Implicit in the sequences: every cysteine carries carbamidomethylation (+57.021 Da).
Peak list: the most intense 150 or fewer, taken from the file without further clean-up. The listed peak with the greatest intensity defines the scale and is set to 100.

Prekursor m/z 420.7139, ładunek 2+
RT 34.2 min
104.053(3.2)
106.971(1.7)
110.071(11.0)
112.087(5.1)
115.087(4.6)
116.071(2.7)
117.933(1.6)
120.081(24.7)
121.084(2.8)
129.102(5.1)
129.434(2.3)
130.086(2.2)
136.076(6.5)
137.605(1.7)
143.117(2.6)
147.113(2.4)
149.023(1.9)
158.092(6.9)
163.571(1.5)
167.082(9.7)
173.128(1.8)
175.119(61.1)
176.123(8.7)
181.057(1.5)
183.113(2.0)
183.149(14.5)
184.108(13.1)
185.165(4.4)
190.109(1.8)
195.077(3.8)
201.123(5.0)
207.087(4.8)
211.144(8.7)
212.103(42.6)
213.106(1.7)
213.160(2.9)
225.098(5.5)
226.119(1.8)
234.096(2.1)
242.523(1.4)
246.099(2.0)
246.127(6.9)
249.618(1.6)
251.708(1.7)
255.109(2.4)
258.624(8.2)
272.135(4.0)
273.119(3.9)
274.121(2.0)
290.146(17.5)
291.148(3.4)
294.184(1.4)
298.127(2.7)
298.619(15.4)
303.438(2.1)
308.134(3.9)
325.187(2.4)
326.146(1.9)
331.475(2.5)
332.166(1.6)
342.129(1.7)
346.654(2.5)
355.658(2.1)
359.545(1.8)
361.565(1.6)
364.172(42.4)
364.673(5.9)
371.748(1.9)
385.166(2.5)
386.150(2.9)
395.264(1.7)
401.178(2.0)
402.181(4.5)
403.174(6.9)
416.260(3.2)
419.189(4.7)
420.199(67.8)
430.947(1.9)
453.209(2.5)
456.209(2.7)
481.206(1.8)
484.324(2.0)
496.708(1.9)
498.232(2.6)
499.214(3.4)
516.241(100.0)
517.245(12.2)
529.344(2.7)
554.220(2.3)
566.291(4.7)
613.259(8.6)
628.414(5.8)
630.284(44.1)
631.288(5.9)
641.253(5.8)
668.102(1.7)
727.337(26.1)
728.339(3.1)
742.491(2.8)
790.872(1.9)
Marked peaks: 112.087 -> immonium R-NH3, 158.092 -> y1-NH3, 175.119 -> y1, 176.123 -> y1 isotope, 183.149 -> a2, 184.108 -> int(PN-CO), 211.144 -> b2, 212.103 -> int(PN), 213.106 -> int(PN) isotope, 249.618 -> y4-H2O++, 258.624 -> y4++, 272.135 -> y2-H2O, 273.119 -> y2-NH3, 290.146 -> y2, 291.148 -> y2 isotope, 325.187 -> b3, 342.129 -> int(PED), 355.658 -> y6-NH3++, 364.172 -> y6++, 364.673 -> y6++ isotope, 401.178 -> y3-H2O, 498.232 -> y4-H2O, 499.214 -> y4-NH3, 516.241 -> y4, 517.245 -> y4 isotope, 613.259 -> y5-NH3, 630.284 -> y5, 631.288 -> y5 isotope, 727.337 -> y6, 728.339 -> y6 isotope
Hits:
1. LPNPEDR - high, 98%
Calculated mass: 839.4137 Da; Precursor mass error: -0.6 ppm; Explained intensity: 59%; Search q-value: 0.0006; Protein: Serotransferrin (TF, Q29443); Position in protein: 237-243; Taxon: Bos taurus; Specificity: one end was not made by the enzyme

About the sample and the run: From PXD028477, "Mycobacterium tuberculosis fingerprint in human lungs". Organisms in this study: Homo sapiens and Mycobacterium tuberculosis H37Rv. Conditions of this sample: material: exhaled breath condensate; extract: total protein, trypsin digest. The protease here was trypsin. MS used: Q Exactive HF-X.